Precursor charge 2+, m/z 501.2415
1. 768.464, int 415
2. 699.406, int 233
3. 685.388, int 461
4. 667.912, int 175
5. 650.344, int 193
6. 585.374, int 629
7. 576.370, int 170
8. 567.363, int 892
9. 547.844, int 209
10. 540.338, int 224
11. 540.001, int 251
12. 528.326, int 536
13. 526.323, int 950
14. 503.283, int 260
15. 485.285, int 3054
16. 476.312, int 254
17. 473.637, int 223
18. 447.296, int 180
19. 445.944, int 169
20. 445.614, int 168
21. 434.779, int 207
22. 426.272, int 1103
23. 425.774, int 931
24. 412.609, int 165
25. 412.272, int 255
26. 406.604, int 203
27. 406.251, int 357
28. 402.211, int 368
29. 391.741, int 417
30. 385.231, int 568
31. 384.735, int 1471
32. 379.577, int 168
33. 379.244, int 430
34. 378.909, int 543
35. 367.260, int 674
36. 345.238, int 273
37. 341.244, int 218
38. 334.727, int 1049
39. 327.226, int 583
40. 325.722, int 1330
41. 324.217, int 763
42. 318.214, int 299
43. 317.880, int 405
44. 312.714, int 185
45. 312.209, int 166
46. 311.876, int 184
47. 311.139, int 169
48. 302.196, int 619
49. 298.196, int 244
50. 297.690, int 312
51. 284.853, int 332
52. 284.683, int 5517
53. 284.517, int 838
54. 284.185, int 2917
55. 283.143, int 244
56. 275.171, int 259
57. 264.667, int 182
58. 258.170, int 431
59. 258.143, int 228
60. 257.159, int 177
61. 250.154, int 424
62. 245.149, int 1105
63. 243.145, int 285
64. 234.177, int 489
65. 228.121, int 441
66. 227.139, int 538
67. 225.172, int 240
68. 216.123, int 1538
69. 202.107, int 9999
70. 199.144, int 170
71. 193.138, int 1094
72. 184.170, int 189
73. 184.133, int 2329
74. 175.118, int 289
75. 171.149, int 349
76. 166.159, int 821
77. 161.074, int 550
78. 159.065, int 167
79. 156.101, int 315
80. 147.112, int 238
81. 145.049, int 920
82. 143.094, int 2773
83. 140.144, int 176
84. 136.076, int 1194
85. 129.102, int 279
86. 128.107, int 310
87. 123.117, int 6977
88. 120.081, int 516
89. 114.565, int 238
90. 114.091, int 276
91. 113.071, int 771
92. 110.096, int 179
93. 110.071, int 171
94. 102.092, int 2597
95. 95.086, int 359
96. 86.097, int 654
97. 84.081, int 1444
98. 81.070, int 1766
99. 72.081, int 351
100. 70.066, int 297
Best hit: GMYFLDQK (90%)
PTMs: none
Chemical formula: C46H68N10O13S
Explained intensity: 8%
Bonds covered: 4 of 7
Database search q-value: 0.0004
From protein: Unconventional myosin-VIIb (Myo7b, Q99MZ6)
Position in protein: 1432-1439
Protein's organism: Mus musculus
Order not fixed by the main ion series: G1-Y3, L5-D6
Annotated peaks: y1 = 147.112 | y2 = 275.171 | y4 = 503.283 | y5 = 650.344 | y1-H2O = 129.102 | y2-H2O = 257.159 | y2-NH3 = 258.143 | a2 = 161.074 | immonium K-NH3 = 84.081 | immonium L/I = 86.097 | immonium F = 120.081 | immonium Y = 136.076

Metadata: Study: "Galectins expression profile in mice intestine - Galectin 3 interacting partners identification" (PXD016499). The biological material was derived from Mus musculus. The sample: strain: C57BL/6; material: jejunum enterocytes. Peptides were generated by digestion with trypsin. Fragmentation mode: HCD.